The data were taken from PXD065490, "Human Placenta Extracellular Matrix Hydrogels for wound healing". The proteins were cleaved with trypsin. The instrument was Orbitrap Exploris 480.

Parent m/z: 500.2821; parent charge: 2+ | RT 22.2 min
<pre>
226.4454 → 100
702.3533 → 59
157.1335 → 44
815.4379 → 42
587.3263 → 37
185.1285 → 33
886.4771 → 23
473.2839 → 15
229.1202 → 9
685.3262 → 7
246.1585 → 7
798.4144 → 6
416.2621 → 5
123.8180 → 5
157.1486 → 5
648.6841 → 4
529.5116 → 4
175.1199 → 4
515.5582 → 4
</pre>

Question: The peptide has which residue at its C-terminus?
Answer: Arginine, symbol R.

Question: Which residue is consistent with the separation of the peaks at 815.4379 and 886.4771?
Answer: The spacing comes out at 71.0392. That corresponds to alanine (A), residue mass 71.0371.

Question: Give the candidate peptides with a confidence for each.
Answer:
1. LALDNGGLAR (99%)

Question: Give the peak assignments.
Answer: 702.3533 [y7] | 157.1335 [a2] | 815.4379 [y8] | 587.3263 [y6] | 185.1285 [b2] | 886.4771 [y9] | 473.2839 [y5] | 229.1202 [int(LD)] | 685.3262 [y7-NH3] | 246.1585 [y2] | 798.4144 [y8-NH3] | 416.2621 [y4] | 175.1199 [y1]

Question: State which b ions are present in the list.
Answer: b2.

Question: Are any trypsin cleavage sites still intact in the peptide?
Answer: No.

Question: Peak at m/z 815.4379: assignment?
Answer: The signal at m/z 815.4379 corresponds to y8, namely the last 8 residues (LDNGGLAR), charge 1+.